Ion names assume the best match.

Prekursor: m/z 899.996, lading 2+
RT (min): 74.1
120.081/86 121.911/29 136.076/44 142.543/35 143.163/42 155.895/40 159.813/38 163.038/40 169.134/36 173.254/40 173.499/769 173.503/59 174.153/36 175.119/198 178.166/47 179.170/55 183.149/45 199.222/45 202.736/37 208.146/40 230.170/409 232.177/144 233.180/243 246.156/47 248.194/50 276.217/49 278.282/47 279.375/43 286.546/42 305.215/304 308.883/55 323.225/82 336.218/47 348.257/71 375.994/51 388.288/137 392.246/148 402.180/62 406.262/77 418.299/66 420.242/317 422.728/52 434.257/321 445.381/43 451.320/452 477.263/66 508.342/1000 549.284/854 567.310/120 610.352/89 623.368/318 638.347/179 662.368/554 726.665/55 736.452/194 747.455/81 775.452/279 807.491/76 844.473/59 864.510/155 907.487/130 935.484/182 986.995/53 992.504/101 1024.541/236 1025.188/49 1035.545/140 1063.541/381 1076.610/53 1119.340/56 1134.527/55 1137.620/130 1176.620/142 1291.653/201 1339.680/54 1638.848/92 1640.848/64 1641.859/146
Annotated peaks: 451.320 -> y1 +K(tmtpro), 508.342 -> y2 +G, 623.368 -> y3 +D, 736.452 -> y4 +I, 807.491 -> y5 +A, 864.510 -> y6 +G, 1024.541 -> y7 +C(cam), 1137.620 -> y8 +L, 434.257 -> b1 +(tmtpro)-E, 549.284 -> b2 +D, 662.368 -> b3 +L, 775.452 -> b4 +L, 935.484 -> b5 +C(cam), 992.504 -> b6 +G, 1063.541 -> b7 +A, 1176.620 -> b8 +I, 1291.653 -> b9 +D, 406.262 -> a1, 747.455 -> a4, 907.487 -> a5, 1035.545 -> a7, 402.180 -> int. LC(cam)GA, 305.215 -> intact tag
Candidates:
#1 (tmtpro)-EDLLC(cam)GAIDGK(tmtpro), probability 99%
Formula: C65[13C]14H133N15[15N]4O25S; Intensity explained: 56%; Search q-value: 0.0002; Observed mass: 1797.977 Da

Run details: The sample analysed here came from Rattus norvegicus. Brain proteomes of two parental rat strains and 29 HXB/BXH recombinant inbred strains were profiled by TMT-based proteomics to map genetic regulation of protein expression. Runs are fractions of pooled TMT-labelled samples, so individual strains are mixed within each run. Whole brain lysed in urea, Lys-C and trypsin digestion, 11-plex or 16-plex TMT labelling, offline basic reversed-phase fractionation, acidic LC-MS/MS on Orbitrap Fusion. Sample conditions: material: whole brain. Proteolysis was carried out with trypsin. The peptide ions were fragmented by HCD; the mass spectrometer was Orbitrap Fusion.